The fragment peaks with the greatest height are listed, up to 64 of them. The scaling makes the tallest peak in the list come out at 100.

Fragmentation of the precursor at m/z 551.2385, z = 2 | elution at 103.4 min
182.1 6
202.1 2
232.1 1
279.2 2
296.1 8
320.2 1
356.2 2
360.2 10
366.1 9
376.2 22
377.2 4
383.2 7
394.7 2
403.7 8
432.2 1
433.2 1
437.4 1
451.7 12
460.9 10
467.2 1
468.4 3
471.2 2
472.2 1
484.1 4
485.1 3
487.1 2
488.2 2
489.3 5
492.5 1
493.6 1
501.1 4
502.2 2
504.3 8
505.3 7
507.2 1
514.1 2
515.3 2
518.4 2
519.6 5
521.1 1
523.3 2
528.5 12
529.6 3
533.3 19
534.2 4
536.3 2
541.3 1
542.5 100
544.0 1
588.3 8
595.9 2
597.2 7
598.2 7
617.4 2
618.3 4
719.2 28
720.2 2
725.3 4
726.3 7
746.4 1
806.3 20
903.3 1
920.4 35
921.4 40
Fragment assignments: y1 182.1, y2 296.1, y3 383.2, b3 588.3, b4 719.2, b5 806.3, b6 920.4, y2-17 279.2, y3-17 366.1, y6-18 725.3, y6-17 726.3, parent-18^2 542.5, b4+i 720.2
Top hit: (tmt)-ENDMSNY
Match probability: 0.95
Modified residues: a TMT 6/10/11-plex tag on the N-terminus | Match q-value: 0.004 | Neutral mass: 1100.462 Da | Cleavage: one end was not made by the enzyme | Residues the ladder does not order: E1-D3

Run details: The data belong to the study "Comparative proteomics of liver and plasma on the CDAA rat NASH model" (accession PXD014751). The origin of the sample is Rattus norvegicus. Enzyme: trypsin. Setup: Orbitrap Fusion Lumos, CID. Fragment m/z values are accurate only to about 0.5.